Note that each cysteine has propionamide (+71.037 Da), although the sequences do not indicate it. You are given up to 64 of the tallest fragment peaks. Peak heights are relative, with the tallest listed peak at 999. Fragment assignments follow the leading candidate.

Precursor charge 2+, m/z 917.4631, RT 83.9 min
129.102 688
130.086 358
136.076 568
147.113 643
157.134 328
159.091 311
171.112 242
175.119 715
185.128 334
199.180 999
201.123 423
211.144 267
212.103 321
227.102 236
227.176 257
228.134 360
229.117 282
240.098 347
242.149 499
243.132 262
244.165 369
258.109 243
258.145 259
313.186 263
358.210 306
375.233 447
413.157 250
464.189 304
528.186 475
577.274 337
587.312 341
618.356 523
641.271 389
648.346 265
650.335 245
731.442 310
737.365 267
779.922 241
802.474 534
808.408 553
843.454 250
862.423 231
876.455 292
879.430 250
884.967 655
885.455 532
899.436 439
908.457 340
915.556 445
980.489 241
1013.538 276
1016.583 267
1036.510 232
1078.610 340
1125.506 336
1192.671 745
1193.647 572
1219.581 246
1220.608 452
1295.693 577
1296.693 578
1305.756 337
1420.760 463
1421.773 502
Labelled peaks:
- y1 +R, 175.12
- y3 +LS, 375.23
- y6 +SGV, 618.36
- y7 +L, 731.44
- y8 +A, 802.47
- y9 +L, 915.56
- y10 +Y, 1078.61
- y11 +N, 1192.67
- y12 +I, 1305.76
- y13 +D, 1420.76
- y16^2 +AGH, 843.45
- b4, 413.16
- b5 +D, 528.19
- b6 +I, 641.27
- y3-NH3, 358.21
- b3-CH4SO, 212.10
- b5-CH4SO, 464.19
- b6-CH4SO, 577.27
- p-CH4SO^2, 884.97
- p-NH3^2, 908.46
- internal LSG, 258.15
- Imm-Y, 136.08
- y13 isotope, 1421.77
Likeliest peptide: M[Oxidation]AGHDINYLALSGVLSR at M+1
Estimated confidence: fairly confident
Calculated monoisotopic mass: 1831.9251 Da
Intensity explained: 39%
Precursor neutral mass: 1832.912 Da (M+1 peak)
Order not fixed by the main ion series: A2-H4, S12-V14, L15-S16

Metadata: Derived from Bos taurus. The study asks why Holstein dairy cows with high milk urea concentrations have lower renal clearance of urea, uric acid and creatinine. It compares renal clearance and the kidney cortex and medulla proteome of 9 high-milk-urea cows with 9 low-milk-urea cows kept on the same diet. Recorded for this sample: strain: German Holstein; material: kidney cortex and medulla; medium: total mixed ration, 15% crude protein. The protease here was trypsin. Spectra were acquired on Q Exactive HF.